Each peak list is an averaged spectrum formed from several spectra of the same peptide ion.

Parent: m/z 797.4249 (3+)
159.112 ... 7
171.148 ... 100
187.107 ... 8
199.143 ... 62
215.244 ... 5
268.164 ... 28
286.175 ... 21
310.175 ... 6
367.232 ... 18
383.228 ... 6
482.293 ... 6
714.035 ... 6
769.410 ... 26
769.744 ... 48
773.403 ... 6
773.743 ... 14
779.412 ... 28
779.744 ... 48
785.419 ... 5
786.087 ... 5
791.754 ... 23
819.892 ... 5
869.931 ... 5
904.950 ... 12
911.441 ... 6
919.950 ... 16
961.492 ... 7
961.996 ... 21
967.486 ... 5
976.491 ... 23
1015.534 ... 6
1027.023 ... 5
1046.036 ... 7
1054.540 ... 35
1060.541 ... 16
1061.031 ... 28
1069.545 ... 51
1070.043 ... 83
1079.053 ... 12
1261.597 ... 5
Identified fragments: 171.148 a2; 199.143 b2; 268.164 b3-H2O; 286.175 b3; 310.175 y2; 367.232 b4-H2O; 791.754 precursor-NH3^3+; 967.486 b16-H2O^2+; 976.491 b16^2+
First choice: VVSVLTVLHQDWLNGK[Hex]EYK - 0.50; else VVSVLTVLHQDWLNGKEYK[Hex] - 0.05
The peaks do not settle the modification site.

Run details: Fragmented by HCD.